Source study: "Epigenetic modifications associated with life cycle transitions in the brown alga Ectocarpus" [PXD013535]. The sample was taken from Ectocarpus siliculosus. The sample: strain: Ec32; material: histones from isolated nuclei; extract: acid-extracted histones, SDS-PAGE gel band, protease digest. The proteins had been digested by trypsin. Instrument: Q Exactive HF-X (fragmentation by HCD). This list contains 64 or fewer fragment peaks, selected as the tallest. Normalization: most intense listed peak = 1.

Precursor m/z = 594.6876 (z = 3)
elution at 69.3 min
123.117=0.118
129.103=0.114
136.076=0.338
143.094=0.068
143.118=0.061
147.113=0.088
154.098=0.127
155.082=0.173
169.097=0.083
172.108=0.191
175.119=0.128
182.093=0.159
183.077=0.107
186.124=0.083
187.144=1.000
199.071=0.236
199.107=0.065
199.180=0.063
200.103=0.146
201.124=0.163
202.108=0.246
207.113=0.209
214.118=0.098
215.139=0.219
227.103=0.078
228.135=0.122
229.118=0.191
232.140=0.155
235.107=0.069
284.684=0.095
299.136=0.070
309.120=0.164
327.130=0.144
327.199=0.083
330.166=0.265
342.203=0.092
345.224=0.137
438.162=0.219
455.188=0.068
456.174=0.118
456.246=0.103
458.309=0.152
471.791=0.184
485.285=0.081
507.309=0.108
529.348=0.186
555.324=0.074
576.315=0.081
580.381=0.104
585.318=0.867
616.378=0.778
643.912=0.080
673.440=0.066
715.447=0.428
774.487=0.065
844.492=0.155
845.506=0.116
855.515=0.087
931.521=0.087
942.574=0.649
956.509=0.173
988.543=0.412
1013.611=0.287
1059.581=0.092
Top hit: TIDLLNVAPATSVALRK, probability 99%
Molecular formula: C79H140N22O24
Precursor mass error: -0.1 ppm
Intensity explained: 28%
Backbone bonds with an ion: 7 of 16
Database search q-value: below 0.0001
Species: Ectocarpus siliculosus
Matched peaks: 187.144 a2 | 942.574 y9 | 1013.611 y10 | 330.166 b3 | 215.139 b2 | 471.791 y9++ | 129.103 y1-H2O | 507.309 y10++ | 456.246 int DLLN | 342.203 int IDL | 147.113 y1 | 673.440 y6 | 774.487 y7